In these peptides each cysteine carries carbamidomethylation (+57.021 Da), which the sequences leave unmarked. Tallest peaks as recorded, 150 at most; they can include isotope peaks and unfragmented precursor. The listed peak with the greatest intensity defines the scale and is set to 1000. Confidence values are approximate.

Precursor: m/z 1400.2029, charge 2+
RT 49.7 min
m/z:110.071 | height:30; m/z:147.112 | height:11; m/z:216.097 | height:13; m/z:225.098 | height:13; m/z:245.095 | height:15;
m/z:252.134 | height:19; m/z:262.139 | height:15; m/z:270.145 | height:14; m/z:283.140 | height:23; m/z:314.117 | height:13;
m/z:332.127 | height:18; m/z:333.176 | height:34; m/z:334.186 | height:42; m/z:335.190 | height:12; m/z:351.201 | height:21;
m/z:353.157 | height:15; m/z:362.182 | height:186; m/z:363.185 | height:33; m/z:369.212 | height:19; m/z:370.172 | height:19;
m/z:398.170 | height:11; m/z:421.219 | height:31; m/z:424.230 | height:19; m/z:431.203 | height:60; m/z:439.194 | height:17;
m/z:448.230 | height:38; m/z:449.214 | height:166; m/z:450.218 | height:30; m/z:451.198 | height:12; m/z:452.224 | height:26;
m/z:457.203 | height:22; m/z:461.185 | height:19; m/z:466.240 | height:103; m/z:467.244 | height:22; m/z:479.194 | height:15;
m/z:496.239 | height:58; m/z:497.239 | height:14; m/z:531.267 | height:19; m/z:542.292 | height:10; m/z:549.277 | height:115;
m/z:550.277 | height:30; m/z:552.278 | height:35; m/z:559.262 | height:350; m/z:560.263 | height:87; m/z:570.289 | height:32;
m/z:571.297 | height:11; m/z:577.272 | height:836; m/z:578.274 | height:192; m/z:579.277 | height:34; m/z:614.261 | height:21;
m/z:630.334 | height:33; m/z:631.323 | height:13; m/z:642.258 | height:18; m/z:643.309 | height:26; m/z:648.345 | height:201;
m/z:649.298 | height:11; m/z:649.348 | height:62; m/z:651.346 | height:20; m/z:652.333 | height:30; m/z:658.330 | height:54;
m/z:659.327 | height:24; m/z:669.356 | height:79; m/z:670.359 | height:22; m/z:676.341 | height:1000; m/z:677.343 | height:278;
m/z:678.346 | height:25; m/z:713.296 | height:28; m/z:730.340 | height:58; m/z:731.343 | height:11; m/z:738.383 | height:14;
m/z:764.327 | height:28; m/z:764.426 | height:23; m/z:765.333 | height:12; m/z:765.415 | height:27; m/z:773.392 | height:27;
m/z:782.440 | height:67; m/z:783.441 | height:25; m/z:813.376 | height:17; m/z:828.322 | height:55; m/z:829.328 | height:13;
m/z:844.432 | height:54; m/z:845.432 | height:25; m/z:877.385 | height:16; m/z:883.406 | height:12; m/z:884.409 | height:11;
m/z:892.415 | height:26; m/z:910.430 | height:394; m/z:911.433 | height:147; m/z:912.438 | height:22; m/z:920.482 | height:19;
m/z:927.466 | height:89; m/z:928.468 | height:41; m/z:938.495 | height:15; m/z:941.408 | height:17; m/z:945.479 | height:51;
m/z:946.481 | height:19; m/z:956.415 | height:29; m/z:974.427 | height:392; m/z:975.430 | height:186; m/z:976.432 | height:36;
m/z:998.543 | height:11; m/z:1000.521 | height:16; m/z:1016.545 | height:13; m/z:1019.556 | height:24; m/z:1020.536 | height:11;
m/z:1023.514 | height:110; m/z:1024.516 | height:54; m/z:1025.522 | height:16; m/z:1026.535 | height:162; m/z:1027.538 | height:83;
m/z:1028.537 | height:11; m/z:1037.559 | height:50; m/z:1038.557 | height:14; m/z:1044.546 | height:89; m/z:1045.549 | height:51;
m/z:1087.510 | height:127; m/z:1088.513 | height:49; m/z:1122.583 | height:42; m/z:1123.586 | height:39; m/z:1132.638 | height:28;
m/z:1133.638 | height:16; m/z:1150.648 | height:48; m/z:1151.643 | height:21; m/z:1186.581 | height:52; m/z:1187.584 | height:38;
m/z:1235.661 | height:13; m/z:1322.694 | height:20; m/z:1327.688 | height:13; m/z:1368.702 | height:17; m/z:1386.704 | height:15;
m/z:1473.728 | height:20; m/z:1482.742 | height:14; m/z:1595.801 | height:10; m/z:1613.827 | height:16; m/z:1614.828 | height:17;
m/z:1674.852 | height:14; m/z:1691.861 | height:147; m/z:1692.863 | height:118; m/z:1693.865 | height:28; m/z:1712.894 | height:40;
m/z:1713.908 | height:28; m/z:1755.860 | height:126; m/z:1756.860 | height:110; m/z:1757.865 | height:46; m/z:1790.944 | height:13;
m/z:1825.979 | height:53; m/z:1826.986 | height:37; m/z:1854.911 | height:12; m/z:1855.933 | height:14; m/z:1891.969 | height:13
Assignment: (pyro)-QLHSQVPATVPANSSIVLPM(ox)SFYADK (secure, 99%)
PTMs: cyclisation to pyroglutamate on the N-terminus and oxidation on M20
Elemental formula: C126H195N31O39S
Calculated mass: 2798.3949 Da
Bonds covered: 19 of 25
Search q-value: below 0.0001
Precursor neutral mass: 2798.391 Da
Peak labels:
147.112  y(1)
262.139  y(2)
333.176  y(3)
496.239  y(4)
643.309  y(5)
730.340  y(6)
974.427  y(8)
1087.510  y(9)
1186.581  y(10)
1386.704  y(12)
1473.728  y(13)
1755.860  y(16)
362.182  b(3)
449.214  b(4)
577.272  b(5)
676.341  b(6)
773.392  b(7)
844.432  b(8)
945.479  b(9)
1044.546  b(10)
1613.827  b(16)
1712.894  b(17)
1825.979  b(18)
813.376  y(7)-CH4SO
910.430  y(8)-CH4SO
956.415  y(8)-H2O
1023.514  y(9)-CH4SO
1122.583  y(10)-CH4SO
1235.661  y(11)-CH4SO
1322.694  y(12)-CH4SO
1691.861  y(16)-CH4SO
1891.969  y(18)-CH4SO
431.203  b(4)-H2O
559.262  b(5)-H2O
658.330  b(6)-H2O
927.466  b(9)-H2O
1026.535  b(10)-H2O
1482.742  b(15)-H2O
334.186  a(3)
421.219  a(4)
549.277  a(5)
648.345  a(6)
1016.545  a(10)
216.097  internal SQ
225.098  internal HS
245.095  internal PM(ox)
252.134  internal PAT-H2O
270.145  internal PAT
283.140  internal PAN
314.117  internal PM(ox)S-H2O
332.127  internal PM(ox)S
353.157  internal HSQ
369.212  internal VPAT
370.172  internal PANS
398.170  internal SFY
452.224  internal HSQV
457.203  internal PANSS
466.240  internal LHSQ
479.194  internal PM(ox)SF
570.289  internal PANSSI
642.258  internal PM(ox)SFY
713.296  internal PM(ox)SFYA
110.071  immonium H
335.190  a(3) M+1
363.185  b(3) M+1
450.218  b(4) M+1
467.244  internal LHSQ M+1
497.239  y(4) M+1
550.277  a(5) M+1
560.263  b(5)-H2O M+1
571.297  internal PANSSI M+1
578.274  b(5) M+1
579.277  b(5) M+2
649.348  a(6) M+1
659.327  b(6)-H2O M+1
677.343  b(6) M+1
678.346  b(6) M+2
731.343  y(6) M+1
845.432  b(8) M+1
911.433  y(8)-CH4SO M+1
912.438  y(8)-CH4SO M+2
928.468  b(9)-H2O M+1
946.481  b(9) M+1
975.430  y(8) M+1
976.432  y(8) M+2
1024.516  y(9)-CH4SO M+1
1025.522  y(9)-CH4SO M+2
1027.538  b(10)-H2O M+1
1028.537  b(10)-H2O M+2
1045.549  b(10) M+1
1088.513  y(9) M+1
1123.586  y(10)-CH4SO M+1
1187.584  y(10) M+1
1614.828  b(16) M+1
1692.863  y(16)-CH4SO M+1
1693.865  y(16)-CH4SO M+2
1713.908  b(17) M+1
1756.860  y(16) M+1
1757.865  y(16) M+2
1826.986  b(18) M+1

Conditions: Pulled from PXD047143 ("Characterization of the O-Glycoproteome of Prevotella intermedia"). Sample from Prevotella intermedia ATCC 25611 = DSM 20706. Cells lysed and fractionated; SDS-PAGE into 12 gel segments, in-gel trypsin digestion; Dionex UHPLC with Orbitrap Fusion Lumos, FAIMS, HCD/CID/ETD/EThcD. Recorded for this sample: strain: ATCC 25611. Protein digestion was performed with trypsin. The mass spectrometer was Orbitrap Fusion Lumos.